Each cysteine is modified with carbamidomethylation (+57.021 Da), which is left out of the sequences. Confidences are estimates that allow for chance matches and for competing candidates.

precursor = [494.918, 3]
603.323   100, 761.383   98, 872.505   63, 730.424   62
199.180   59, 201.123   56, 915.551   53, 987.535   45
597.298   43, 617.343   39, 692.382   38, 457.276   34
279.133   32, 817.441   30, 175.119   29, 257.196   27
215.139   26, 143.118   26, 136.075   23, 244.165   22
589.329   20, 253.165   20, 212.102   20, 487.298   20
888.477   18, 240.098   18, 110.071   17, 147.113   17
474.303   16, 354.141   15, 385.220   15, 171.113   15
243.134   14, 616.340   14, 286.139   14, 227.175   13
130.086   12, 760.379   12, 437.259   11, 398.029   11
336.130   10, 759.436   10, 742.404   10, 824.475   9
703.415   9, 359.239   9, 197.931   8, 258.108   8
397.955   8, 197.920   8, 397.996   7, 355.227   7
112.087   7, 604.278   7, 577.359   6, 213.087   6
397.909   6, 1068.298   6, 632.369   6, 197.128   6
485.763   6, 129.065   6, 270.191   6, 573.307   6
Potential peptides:
  IEELTNSVSEHPK	0.90
Modifications: none | Molecular formula: C63H103N17O24 | Monoisotopic mass: 1481.7362 Da | Matched intensity: 11%
Annotated peaks:
  110.071 Imm-H
  130.086 y1-NH3
  147.113 y1
  215.139 a2
  243.134 b2
  244.165 y2
  597.298 y5
Looks chimeric with: VADLTGNVAK/2 at m/z 494.28, with b2 171.113, b3 286.139, y6 589.329, y8 817.441, y9 888.477

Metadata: Sample species: Schistosoma mansoni. Sample details: material: esophageal fragment of adult worm; time: adult, 45 days after mouse infection. Digest: trypsin. Mass spectrometer: Q Exactive HF.